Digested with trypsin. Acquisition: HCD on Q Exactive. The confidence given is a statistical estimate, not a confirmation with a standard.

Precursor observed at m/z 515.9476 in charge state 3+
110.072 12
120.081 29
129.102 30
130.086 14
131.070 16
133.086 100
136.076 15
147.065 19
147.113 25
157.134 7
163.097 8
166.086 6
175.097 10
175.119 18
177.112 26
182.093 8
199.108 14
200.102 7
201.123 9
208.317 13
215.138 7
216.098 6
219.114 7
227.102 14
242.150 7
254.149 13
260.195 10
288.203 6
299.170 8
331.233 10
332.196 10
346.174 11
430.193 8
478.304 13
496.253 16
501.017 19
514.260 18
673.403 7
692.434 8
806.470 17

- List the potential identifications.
  1) QAVTNPENTLFAIK	confident, 99%

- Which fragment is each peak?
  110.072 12 n/a
120.081 29 F immonium
129.102 30 y1-18
130.086 14 y1-17
131.070 16 n/a
133.086 100 n/a
136.076 15 n/a
147.065 19 n/a
147.113 25 y1
157.134 7 n/a
163.097 8 n/a
166.086 6 n/a
175.097 10 n/a
175.119 18 n/a
177.112 26 n/a
182.093 8 b2-18
199.108 14 n/a
200.102 7 b2
201.123 9 n/a
208.317 13 n/a
215.138 7 n/a
216.098 6 n/a
219.114 7 n/a
227.102 14 n/a
242.150 7 n/a
254.149 13 n/a
260.195 10 y2
288.203 6 n/a
299.170 8 b3
331.233 10 y3
332.196 10 internal-LFA
346.174 11 n/a
430.193 8 n/a
478.304 13 y4
496.253 16 b5-18
501.017 19 n/a
514.260 18 b5
673.403 7 n/a
692.434 8 y6
806.470 17 y7

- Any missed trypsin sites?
  It has none.

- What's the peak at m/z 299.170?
  m/z 299.170 is assigned as b3, that is, the first 3 residues (QAV), charge 1+.

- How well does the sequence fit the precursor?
  The mass error is +0.7 ppm, as the calculated m/z is 515.9472.

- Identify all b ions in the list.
  b2, b3 and b5.